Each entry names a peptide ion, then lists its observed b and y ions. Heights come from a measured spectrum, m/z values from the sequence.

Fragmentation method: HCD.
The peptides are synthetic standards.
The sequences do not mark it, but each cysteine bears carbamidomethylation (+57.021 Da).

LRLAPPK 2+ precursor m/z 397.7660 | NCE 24
147.113[17] (y1)
227.660[81] (b4^2+)
244.166[197] (y2)
270.192[25] (b2)
276.187[839] (b5^2+)
324.713[98] (b6^2+)
341.218[261] (y3)
341.224[261] (y6^2+)
383.277[28] (b3)
412.255[15] (y4)
454.314[999] (b4)
525.340[20] (y5)
551.366[210] (b5)
648.419[4] (b6)
681.441[4] (y6)

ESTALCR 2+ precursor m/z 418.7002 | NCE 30
175.119[484] (y1)
318.130[72] (b3)
335.150[635] (y2)
448.234[999] (y3)
519.271[815] (y4)
620.318[474] (y5)
707.350[62] (y6)

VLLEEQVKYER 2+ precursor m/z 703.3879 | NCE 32
175.119[215] (y1)
213.160[999] (b2)
304.162[101] (y2)
326.244[146] (b3)
411.727[24] (y6^2+)
455.286[78] (b4)
467.225[379] (y3)
476.248[158] (y7^2+)
540.770[264] (y8^2+)
584.329[31] (b5)
595.320[439] (y4)
597.312[836] (y9^2+)
653.854[444] (y10^2+)
694.388[381] (y5)
712.388[54] (b6)
811.456[27] (b7)
822.447[380] (y6)
951.489[629] (y7)
1080.532[777] (y8)
1102.614[17] (b9)
1193.616[758] (y9)
1231.657[17] (b10)
1306.700[41] (y10)

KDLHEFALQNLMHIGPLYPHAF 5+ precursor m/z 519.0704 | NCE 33
166.086[56] (y1)
236.121[215] (y4^2+)
237.123[40] (y2)
244.129[16] (b2)
247.640[13] (b4^2+)
312.161[57] (b5^2+)
317.653[49] (y5^2+)
357.213[21] (b3)
374.182[438] (y3)
385.695[143] (b6^2+)
399.540[9] (b10^3+)
421.214[440] (b7^2+)
422.721[16] (y7^2+)
471.235[999] (y4)
477.756[321] (b8^2+)
494.272[78] (b4)
526.601[244] (b13^3+)
541.785[196] (b9^2+)
564.296[45] (b14^3+)
576.303[48] (y10^2+)
583.303[385] (b15^3+)
584.308[85] (y15^3+)
598.807[192] (b10^2+)
615.654[8] (b16^3+)
623.315[65] (b5)
634.298[137] (y5)
641.824[61] (y11^2+)
655.349[122] (b11^2+)
698.366[20] (y12^2+)
720.869[73] (b12^2+)
747.382[23] (y6)
755.387[15] (y13^2+)
770.383[36] (b6)
789.398[183] (b13^2+)
809.419[10] (b21^3+)
841.420[157] (b7)
844.435[24] (y7)
845.940[18] (b14^2+)
874.451[380] (b15^2+)
875.958[68] (y15^2+)
901.457[40] (y8)
954.504[73] (b8)
979.519[14] (b17^2+)
1014.541[27] (y9)
1082.563[20] (b9)
1440.730[14] (b12)

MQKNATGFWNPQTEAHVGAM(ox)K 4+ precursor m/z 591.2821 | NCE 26
147.113[41] (y1)
260.106[59] (b2)
294.148[12] (y2)
329.671[13] (y6^2+)
337.668[18] (b6^2+)
365.185[29] (y3)
365.189[29] (y7^2+)
395.529[185] (y11^3+)
433.543[56] (y12^3+)
439.713[39] (b8^2+)
480.234[40] (y9^2+)
495.570[29] (y13^3+)
502.244[14] (b4)
521.275[25] (y5)
532.753[55] (b9^2+)
544.264[41] (y10^2+)
544.593[13] (y14^3+)
573.281[30] (b5)
589.774[81] (b10^2+)
592.790[999] (y11^2+)
638.301[14] (b11^2+)
649.812[300] (y12^2+)
658.334[24] (y6)
674.329[29] (b6)
690.327[9] (b19^3+)
701.674[66] (y19^3+)
702.330[34] (b12^2+)
729.371[32] (y7)
731.350[38] (b7)
739.339[40] (b20^3+)
742.851[146] (y13^2+)
744.360[28] (y20^3+)
816.385[20] (y14^2+)
817.375[6] (b14^2+)
844.896[51] (y15^2+)
858.414[34] (y8)
878.419[125] (b8)
959.461[61] (y9)
987.960[9] (y18^2+)
1064.498[28] (b9)
1087.520[8] (y10)
1178.541[21] (b10)
1184.573[37] (y11)
1403.652[7] (b12)